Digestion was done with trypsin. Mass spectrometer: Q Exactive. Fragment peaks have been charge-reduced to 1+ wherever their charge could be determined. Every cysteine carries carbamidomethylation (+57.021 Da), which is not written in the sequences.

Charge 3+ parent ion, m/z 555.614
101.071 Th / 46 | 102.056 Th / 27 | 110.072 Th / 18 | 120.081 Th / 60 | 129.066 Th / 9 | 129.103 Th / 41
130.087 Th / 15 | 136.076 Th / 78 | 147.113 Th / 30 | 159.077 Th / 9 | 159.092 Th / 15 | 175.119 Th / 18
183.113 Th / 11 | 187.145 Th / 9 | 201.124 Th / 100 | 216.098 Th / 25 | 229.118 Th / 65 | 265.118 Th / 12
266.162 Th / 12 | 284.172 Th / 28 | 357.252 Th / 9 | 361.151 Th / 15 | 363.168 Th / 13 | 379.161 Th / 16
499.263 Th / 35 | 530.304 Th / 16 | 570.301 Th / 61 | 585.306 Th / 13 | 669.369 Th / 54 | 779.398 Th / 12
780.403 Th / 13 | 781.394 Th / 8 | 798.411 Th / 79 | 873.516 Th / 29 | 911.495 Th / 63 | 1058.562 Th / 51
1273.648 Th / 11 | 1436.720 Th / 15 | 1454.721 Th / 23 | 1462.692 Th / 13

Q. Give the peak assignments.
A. 101.071: imm. Q; 102.056: imm. E; 110.072: imm. H; 120.081: imm. F; 129.103: y1-18; 130.087: y1-17; 136.076: imm. Y; 147.113: y1; 159.077: internal AS; 201.124: a2; 216.098: internal SQ; 229.118: b2; 266.162: y2-18; 284.172: y2; 361.151: internal YSQ-18; 363.168: internal SQF; 379.161: internal YSQ; 499.263: y4; 570.301: y5; 585.306: y10-17^2; 669.369: y6; 780.403: y7-18; 798.411: y7; 911.495: y8; 1058.562: y9; 1273.648: y11; 1436.720: y12

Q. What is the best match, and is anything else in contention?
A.
1. VEYSQFLEVASQHK | secure

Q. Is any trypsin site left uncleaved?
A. Missed cleavages: none.

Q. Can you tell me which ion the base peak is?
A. Peak m/z 201.124 -> a2: the first 2 residues (VE), charge 1+, minus CO.